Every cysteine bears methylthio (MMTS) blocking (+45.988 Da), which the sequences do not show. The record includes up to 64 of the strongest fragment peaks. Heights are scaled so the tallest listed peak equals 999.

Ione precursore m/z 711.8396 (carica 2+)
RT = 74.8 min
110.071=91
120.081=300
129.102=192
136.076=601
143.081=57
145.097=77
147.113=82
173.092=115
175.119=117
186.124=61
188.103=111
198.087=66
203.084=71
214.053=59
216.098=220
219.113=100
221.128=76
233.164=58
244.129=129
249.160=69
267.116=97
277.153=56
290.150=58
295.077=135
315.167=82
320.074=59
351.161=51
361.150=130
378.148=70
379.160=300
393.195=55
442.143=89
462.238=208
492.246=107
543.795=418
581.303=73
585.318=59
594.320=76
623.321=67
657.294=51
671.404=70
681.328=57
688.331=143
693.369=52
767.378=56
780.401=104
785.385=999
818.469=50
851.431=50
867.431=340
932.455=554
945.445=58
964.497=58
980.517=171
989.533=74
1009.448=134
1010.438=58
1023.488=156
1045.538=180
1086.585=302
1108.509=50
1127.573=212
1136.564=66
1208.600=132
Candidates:
1) TAAAVFNM[Oxidation]SYFGK - 0.90
Molecular formula: C65H95N15O19S | Monoisotopic mass: 1421.6649 Da | Backbone bonds with an ion: 5 of 12 | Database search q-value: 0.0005 | Protein: Sarcosine dehydrogenase, mitochondrial (Sardh, Q64380) | Position in protein: 567-579 | Precursor neutral mass: 1421.665 Da | Order not fixed by the main ion series: T1-A2, F6-G12
Explained peaks: {"imm Y": 136.076, "imm F": 120.081, "y1-H2O": 129.102, "y8": 1009.448, "b3": 244.129, "b2": 173.092, "y1": 147.113, "b4": 315.167, "a2": 145.097, "y2-H2O": 186.124, "y8-CH4SO": 945.445, "y9": 1108.509}

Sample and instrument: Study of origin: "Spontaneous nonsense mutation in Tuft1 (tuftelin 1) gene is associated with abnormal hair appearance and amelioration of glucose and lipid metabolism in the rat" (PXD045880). Source species: Rattus norvegicus. Sample conditions: strain: BXH6 recombinant inbred; material: liver; genotype: Tuft1 nonsense mutant. Protease: trypsin. MS2 spectra: HCD, acquired on Orbitrap Exploris 480.